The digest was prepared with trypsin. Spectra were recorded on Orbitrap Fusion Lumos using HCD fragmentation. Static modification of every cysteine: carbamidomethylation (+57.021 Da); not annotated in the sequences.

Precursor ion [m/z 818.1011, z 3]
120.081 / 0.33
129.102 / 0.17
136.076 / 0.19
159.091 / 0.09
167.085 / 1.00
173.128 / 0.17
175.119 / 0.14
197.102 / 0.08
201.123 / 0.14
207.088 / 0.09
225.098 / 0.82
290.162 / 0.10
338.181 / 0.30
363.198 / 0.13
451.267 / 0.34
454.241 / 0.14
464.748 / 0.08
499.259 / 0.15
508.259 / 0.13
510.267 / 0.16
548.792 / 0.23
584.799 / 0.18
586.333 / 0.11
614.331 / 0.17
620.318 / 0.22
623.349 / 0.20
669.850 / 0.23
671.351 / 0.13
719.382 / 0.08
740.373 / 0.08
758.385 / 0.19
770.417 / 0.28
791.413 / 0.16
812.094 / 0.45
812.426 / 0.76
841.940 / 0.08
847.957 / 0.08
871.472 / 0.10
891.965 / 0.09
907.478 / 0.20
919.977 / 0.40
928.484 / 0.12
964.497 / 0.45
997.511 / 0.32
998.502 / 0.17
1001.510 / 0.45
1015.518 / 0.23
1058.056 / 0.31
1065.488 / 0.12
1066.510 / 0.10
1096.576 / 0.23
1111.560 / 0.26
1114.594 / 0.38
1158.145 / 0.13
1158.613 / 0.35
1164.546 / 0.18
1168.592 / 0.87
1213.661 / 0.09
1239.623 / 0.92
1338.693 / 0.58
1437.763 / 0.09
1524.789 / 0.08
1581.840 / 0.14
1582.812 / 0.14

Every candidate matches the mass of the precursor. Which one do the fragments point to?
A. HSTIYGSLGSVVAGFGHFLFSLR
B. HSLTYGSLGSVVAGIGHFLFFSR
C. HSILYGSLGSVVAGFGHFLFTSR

Candidate C.

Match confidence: fairly confident
Assigned peaks: immonium F = 120.081; immonium Y = 136.076; int. SI-CO = 173.128; y1 = 175.119; a2 = 197.102; int. SI = 201.123; b2-H2O = 207.088; b2 = 225.098; b3 = 338.181; y3 = 363.198; b4 = 451.267; y7²⁺ = 454.241; b9²⁺ = 464.748; b10-H2O²⁺ = 499.259; b10²⁺ = 508.259; y4 = 510.267; b11-H2O²⁺ = 548.792; y10²⁺ = 584.799; a5 = 586.333; b5 = 614.331; y11²⁺ = 620.318; y5 = 623.349; y12²⁺ = 669.850; b6 = 671.351; y13²⁺ = 719.382; b7-H2O = 740.373; b7 = 758.385; y6 = 770.417; y15²⁺ = 791.413; precursor-H2O³⁺ = 812.094; precursor-NH3³⁺ = 812.426; b17²⁺ = 841.940; y16²⁺ = 847.957; b8 = 871.472; y7 = 907.478; y18²⁺ = 919.977; b9 = 928.484; y8 = 964.497; b10-H2O = 997.511; y19²⁺ = 1001.510; b10 = 1015.518; y20²⁺ = 1058.056; b11-H2O = 1096.576; y9 = 1111.560; b11 = 1114.594; y10 = 1168.592; b12 = 1213.661; y11 = 1239.623; y12 = 1338.693; y13 = 1437.763; y14 = 1524.789; y15 = 1581.840